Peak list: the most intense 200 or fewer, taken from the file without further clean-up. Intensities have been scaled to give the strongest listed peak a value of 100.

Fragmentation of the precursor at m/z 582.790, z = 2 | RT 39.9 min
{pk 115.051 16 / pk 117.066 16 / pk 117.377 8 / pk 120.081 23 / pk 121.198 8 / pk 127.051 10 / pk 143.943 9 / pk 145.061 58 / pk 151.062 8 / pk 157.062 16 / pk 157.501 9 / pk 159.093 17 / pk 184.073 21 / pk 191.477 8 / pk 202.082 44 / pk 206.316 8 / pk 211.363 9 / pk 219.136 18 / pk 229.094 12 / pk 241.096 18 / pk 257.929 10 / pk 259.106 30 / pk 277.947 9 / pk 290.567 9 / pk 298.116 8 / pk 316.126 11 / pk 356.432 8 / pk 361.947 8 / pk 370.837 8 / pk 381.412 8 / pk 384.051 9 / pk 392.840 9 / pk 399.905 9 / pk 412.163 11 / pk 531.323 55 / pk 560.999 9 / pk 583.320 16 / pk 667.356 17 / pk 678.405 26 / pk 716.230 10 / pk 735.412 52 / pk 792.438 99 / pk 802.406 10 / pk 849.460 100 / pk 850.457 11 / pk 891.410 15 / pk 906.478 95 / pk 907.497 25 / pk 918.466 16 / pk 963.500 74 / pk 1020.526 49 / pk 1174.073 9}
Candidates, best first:
1. SGGGGGGGFGRVSL, 99%
Modifications: none
Molecular formula: C48H77N17O17
Intensity explained: 73%
From protein: Keratin, type II cytoskeletal 5 (KRT5, P13647)
Residues: 38-51
Organism: Homo sapiens
Measured neutral mass: 1163.565 Da
Labelled peaks:
- y2, 219.136
- y5, 531.323
- y6, 678.405
- y7, 735.412
- y8, 792.438
- y9, 849.460
- y10, 906.478
- y11, 963.500
- y12, 1020.526
- b2, 145.061
- b3, 202.082
- b4, 259.106
- b5, 316.126
- b2-H2O, 127.051
- b3-H2O, 184.073
- b4-H2O, 241.096
- b5-H2O, 298.116
- b7-H2O, 412.163
- a2, 117.066
- GG internal, 115.051
- GGGG internal, 229.094
- imm. F, 120.081
- y9 isotope, 850.457

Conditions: Material from Homo sapiens was analysed. Fragmented by HCD.